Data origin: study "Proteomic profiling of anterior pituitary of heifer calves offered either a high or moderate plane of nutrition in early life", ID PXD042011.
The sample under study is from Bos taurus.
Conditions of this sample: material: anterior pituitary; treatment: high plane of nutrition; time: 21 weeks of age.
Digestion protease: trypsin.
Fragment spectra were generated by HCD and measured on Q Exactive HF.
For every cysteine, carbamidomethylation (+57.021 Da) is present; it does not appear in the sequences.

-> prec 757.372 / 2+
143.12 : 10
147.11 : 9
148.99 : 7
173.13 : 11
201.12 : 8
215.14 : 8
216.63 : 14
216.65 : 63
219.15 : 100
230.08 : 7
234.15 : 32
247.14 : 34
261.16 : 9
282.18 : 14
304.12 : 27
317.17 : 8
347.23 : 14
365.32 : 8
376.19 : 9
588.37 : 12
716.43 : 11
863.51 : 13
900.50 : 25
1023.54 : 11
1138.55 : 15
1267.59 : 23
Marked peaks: 147.11 y1; 234.15 y2; 347.23 y3; 588.37 y6; 716.43 y7; 863.51 y8; 1023.54 y9; 1138.55 y10; 1267.59 y11; 247.14 b2; 376.19 b3; 219.15 a2; 173.13 int IS-CO; 201.12 int IS
Possible sequences: {"FVEDCFQAGIISK": "99%"}
Mods: only the fixed ones
Chemical formula: C68H104N16O21S
Explained intensity: 60%
Bond coverage: 9 of 12
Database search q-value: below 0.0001
Protein match: Programmed cell death protein 4 (PDCD4, A4IFD1)
Taxon: Bos taurus
Measured neutral mass: 1512.729 Da
Order not shown by the fragments: F1-V2, A8-I10